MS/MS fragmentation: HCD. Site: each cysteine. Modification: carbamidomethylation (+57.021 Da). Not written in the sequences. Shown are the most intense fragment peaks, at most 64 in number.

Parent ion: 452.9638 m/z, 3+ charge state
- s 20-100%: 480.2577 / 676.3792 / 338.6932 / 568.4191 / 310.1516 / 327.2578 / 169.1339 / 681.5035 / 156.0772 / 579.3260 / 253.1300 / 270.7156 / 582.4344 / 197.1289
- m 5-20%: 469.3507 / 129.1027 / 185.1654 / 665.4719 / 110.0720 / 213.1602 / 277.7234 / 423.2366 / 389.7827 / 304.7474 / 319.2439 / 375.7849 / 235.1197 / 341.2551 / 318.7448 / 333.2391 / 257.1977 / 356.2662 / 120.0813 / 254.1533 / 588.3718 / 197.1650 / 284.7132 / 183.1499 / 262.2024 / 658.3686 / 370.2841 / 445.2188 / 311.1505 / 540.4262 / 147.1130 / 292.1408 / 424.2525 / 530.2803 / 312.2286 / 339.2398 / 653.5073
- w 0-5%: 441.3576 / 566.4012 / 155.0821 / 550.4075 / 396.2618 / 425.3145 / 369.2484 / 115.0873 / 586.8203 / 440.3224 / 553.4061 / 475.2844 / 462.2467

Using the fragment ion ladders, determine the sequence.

From precursor m/z 452.9638 and charge 3+, the neutral mass comes to 1355.870 Da.

y ions: C-terminus first, starting mass water plus a proton (19.018):
y1 156.0772: +137.0594 = H
y2 253.1300: +97.0528 = P
y3 310.1516: +57.0216 = G
y4 423.2366: +113.0850 = L/I
y5 480.2577: +57.0211 = G
y6 579.3260: +99.0683 = V
y7 676.3792: +97.0532 = P
Whole peptide (MH+) minus the last y ion: 680.50 = a stretch that the mass alone does not identify

b ions, from the N-terminus, starting at a proton (1.007):
b2 257.1977: +256.1904 = a mass that would fit K + K
b3 356.2662: +99.0685 = V
b4 469.3507: +113.0845 = L/I
b5 568.4191: +99.0684 = V
b6 681.5035: +113.0844 = L/I

Combined: <gap 256.1904>VLVLPVGLGPH. These steps give only the mass of each gap. I and L are not distinguished.

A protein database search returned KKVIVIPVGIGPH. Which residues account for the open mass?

KK accounts for the 256.1904 gap (calc. 256.190).
Calculated mass 1355.865 Da; observed 1355.870 Da.

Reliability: confident, 99%
Annotation: 480.2577 y5, 676.3792 y7, 338.6932 y7^2, 568.4191 b5, 310.1516 y3, 169.1339 int. PV-CO, 681.5035 b6, 156.0772 y1, 579.3260 y6, 253.1300 y2, 197.1289 int. PV, 469.3507 b4, 129.1027 b2^2, 185.1654 int. VI-CO, 110.0720 imm(H), 213.1602 int. VI, 423.2366 y4, 389.7827 b7^2, 235.1197 y2-H2O, 341.2551 b6^2, 257.1977 b2, 356.2662 b3, 284.7132 b5^2, 540.4262 a5, 292.1408 y3-H2O, 312.2286 int. VIV, 339.2398 b3-NH3, 653.5073 a6, 441.3576 a4, 155.0821 int. GP, 550.4075 b5-H2O, 425.3145 int. VIVI, 440.3224 int. KVIV